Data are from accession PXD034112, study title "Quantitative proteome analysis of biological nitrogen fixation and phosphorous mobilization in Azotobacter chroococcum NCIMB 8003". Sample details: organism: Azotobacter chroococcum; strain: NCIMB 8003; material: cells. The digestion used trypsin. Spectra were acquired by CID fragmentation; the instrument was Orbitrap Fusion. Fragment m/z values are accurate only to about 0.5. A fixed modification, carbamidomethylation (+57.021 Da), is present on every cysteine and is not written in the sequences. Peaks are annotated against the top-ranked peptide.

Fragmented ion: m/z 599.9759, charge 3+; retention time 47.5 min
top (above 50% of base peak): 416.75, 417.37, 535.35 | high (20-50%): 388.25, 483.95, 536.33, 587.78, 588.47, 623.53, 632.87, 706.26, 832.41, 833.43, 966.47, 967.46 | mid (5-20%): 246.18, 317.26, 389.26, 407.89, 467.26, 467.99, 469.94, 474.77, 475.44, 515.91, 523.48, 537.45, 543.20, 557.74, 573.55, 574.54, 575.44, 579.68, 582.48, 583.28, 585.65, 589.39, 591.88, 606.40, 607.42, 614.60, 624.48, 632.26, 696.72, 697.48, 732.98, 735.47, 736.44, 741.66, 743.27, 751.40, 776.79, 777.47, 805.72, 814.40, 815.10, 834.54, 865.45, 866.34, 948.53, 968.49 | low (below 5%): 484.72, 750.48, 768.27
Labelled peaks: [(416.75, "y8(2+)"), (535.35, "y5"), (966.47, "b9"), (483.95, "b9(2+)"), (388.25, "y4"), (623.53, "b12-H2O(2+)"), (967.46, "b9 M+1"), (832.41, "y8"), (536.33, "y5 M+1"), (587.78, "b11-H2O(2+)"), (523.48, "b10-H2O(2+) or b5"), (741.66, "b14(2+)"), (606.40, "y6"), (632.26, "b12(2+)"), (467.26, "y9(2+)"), (317.26, "y3"), (474.77, "b9-H2O(2+)"), (735.47, "y7"), (865.45, "b8"), (948.53, "b9-H2O"), (866.34, "b8 M+1"), (389.26, "y4 M+1"), (246.18, "y2"), (750.48, "b7")]
Proposed peptides:
1. GINTHNLDTPEAFAAAR	0.99
Modifications: none
Chemical formula: C77H120N24O26
Precursor error: +14.1 ppm
Intensity explained: 55%
Backbone bonds with an ion: 9 of 16
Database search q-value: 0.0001
Residues whose order the peaks leave open: G1-L7, A16-R17